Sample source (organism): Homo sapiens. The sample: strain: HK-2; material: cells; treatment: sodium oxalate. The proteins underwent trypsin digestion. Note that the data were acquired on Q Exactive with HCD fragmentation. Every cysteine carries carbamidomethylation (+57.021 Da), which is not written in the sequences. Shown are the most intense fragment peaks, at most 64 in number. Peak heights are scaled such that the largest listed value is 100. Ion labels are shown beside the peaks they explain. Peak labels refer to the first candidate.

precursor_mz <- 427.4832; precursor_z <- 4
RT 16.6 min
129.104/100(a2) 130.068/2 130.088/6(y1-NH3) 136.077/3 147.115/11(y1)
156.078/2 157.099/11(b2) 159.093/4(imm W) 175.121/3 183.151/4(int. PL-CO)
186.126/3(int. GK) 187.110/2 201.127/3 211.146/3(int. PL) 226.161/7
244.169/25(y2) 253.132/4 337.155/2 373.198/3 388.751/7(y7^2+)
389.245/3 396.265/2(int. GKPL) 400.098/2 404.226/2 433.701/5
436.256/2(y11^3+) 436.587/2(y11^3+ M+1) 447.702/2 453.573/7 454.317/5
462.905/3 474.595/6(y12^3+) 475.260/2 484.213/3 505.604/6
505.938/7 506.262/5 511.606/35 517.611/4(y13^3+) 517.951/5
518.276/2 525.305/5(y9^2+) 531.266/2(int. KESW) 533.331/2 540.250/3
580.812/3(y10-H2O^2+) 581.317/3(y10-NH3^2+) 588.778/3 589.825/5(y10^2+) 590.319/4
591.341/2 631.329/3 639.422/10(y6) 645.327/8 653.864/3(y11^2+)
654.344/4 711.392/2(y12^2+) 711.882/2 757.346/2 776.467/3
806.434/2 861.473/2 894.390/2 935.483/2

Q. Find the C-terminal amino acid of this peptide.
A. Lysine, i.e. K.

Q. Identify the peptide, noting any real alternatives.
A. GVEDKESWHGKPLPK
Conf.: very strong, 99%

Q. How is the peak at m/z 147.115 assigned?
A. Peak m/z 147.115 -> y1: the last residue (K), charge 1+.

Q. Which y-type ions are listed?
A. y1, y2, y6, y7, y9, y10, y11, y12 and y13.